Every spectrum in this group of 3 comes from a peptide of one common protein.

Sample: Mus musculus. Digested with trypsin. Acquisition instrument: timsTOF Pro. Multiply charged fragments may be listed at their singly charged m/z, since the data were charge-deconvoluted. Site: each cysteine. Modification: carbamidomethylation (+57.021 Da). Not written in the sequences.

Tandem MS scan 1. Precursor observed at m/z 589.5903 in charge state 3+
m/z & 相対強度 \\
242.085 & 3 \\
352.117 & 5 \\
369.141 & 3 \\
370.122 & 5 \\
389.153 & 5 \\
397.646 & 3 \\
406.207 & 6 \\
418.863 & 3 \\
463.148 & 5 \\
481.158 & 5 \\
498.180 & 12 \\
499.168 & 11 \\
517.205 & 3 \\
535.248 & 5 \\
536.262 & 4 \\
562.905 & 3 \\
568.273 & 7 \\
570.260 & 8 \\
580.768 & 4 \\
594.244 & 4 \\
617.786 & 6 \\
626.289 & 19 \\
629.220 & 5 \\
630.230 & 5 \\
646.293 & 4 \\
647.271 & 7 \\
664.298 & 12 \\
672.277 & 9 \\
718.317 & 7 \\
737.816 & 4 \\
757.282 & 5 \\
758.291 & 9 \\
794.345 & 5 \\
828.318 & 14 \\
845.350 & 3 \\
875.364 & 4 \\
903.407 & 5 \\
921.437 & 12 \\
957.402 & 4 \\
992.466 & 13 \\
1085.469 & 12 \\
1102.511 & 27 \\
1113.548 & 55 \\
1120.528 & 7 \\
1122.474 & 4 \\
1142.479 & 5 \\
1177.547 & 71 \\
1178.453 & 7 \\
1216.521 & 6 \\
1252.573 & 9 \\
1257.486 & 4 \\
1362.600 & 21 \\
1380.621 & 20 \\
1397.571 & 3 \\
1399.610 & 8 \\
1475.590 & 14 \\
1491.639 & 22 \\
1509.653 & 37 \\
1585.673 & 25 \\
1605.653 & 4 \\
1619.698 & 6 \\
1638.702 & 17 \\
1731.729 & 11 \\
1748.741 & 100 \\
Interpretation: QEEEMQAKEEEMQK (almost certain, 99%)
Ions assigned: 1509.653 (y_12); 1102.511 (y_9-18); 1491.639 (y_12-18); 1362.600 (y_11-18); 1380.621 (y_11); 626.289 (y_10^2); 1638.702 (y_13); 1475.590 (b_12-17); 828.318 (b_7-18); 992.466 (y_8); 498.180 (b_4-18); 1085.469 (b_9-18); 664.298 (y_5); 921.437 (y_7); 499.168 (b_4-17); 672.277 (b_11-18^2); 1120.528 (y_9); 647.271 (y_5-17); 617.786 (y_10-17^2); 406.207 (y_3); 370.122 (b_3-17); 535.248 (y_4); 629.220 (b_5-18); 757.282 (b_6-18); 903.407 (y_7-18); 646.293 (y_5-18); 957.402 (b_8-17); 369.141 (b_3-18)

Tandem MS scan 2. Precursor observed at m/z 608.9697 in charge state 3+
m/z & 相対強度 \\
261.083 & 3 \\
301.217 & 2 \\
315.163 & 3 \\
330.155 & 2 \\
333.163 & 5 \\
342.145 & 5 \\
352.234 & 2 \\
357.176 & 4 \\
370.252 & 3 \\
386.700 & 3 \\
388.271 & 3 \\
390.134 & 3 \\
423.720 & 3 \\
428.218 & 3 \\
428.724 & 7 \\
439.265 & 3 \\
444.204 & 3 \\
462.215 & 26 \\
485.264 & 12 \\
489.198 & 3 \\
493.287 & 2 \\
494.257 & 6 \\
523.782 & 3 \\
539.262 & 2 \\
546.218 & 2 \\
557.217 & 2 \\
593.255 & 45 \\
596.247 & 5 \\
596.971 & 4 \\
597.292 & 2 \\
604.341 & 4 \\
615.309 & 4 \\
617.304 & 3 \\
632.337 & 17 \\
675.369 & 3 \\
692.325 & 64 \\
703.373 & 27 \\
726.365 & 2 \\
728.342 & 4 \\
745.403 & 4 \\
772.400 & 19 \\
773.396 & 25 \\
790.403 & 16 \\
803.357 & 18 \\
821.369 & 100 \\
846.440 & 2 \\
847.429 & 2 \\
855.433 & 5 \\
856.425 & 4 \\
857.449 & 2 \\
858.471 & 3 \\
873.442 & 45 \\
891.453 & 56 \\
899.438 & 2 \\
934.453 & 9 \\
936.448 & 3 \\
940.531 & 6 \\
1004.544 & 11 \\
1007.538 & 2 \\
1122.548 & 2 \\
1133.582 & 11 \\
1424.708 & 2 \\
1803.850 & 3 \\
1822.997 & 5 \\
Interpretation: KLQDFASTIEVMEEGK (almost certain, 99%)
Ions assigned: 821.369 (y_7); 692.325 (y_6); 891.453 (b_8); 593.255 (y_5); 873.442 (b_8-18); 703.373 (b_6); 462.215 (y_4); 773.396 (b_7-17); 772.400 (b_7-18); 803.357 (y_7-18); 632.337 (b_5); 790.403 (b_7); 485.264 (b_4); 1133.582 (b_10); 1004.544 (b_9); 934.453 (y_8); 494.257 (b_9-17^2); 357.176 (int. LQD); 604.341 (a_5); 728.342 (y_13^2); 615.309 (b_5-17); 315.163 (y_3-18); 370.252 (b_3); 386.700 (b_7-18^2); 390.134 (int. MEE); 489.198 (int. EVME); 444.204 (y_4-18); 597.292 (y_11^2); 352.234 (b_3-18); 1122.548 (y_10)

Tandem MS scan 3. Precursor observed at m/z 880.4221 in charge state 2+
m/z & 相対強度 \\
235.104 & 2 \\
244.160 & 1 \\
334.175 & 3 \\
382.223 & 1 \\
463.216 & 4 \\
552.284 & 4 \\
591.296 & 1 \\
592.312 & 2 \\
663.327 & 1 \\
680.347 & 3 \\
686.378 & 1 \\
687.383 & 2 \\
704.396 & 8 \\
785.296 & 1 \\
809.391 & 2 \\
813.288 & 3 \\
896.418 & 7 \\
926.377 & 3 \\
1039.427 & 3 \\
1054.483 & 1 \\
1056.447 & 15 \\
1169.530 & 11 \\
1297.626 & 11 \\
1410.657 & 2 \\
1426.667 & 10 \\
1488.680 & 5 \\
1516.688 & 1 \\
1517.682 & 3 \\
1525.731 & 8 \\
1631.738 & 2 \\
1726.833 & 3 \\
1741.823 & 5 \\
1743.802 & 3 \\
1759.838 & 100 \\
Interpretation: SFVEKLCSEQGNHPK (almost certain, 99%)
Ions assigned: 1759.838 (prec); 1056.447 (y_9); 1169.530 (y_10); 1297.626 (y_11); 1426.667 (y_12); 704.396 (b_6); 1525.731 (y_13); 896.418 (y_8); 1488.680 (a_13); 552.284 (y_5); 463.216 (b_4); 680.347 (y_6); 334.175 (b_3); 1039.427 (y_9-17); 809.391 (y_7); 235.104 (b_2); 686.378 (b_6-18); 663.327 (y_6-17); 1516.688 (b_13)

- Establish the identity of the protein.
  Myosin-11 (Myh11, O08638).